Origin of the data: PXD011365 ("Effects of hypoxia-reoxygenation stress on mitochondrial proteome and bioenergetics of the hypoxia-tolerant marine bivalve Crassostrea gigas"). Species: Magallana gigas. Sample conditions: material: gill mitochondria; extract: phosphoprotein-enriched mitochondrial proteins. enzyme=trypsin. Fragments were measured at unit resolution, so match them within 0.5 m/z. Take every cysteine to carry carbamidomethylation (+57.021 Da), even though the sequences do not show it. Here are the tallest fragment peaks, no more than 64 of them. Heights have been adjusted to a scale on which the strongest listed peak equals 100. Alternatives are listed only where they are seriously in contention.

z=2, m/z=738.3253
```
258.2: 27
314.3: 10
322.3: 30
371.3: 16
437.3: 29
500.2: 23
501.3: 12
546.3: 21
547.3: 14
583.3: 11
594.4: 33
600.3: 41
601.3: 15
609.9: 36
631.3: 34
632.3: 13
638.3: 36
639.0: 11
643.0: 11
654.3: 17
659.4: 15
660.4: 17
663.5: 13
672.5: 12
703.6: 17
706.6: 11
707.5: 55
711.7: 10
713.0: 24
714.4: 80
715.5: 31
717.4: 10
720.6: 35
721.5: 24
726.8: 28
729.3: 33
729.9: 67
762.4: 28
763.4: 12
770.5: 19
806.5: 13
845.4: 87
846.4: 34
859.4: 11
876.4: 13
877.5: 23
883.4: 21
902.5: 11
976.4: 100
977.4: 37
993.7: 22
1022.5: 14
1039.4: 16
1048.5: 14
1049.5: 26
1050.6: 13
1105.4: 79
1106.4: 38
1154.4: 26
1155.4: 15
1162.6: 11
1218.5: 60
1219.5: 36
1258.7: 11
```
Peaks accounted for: 322.3: y2 | 437.3: y3 | 600.3: y4 | 714.4: y5 | 845.4: y6 | 976.4: y7 | 1105.4: y8 | 1218.5: y9 | 609.9: y9^2+ | 258.2: b2 | 371.3: b3 | 500.2: b4 | 631.3: b5 | 762.4: b6 | 876.4: b7 | 1039.4: b8 | 1154.4: b9 | 583.3: y4-17 | 859.4: b7-17 | 1022.5: b8-17 | 729.3: prec-18^2+ | 601.3: y4 iso1 | 632.3: b5 iso1 | 715.5: y5 iso1 | 763.4: b6 iso1 | 846.4: y6 iso1 | 977.4: y7 iso1 | 1106.4: y8 iso1 | 1155.4: b9 iso1 | 1219.5: y9 iso1
Proposed sequence: AWLEMMNYDFR [0.99]
Modifications: none
Formula: C67H94N16O18S2
Share of listed intensity explained: 60%
Precursor neutral mass: 1474.636 Da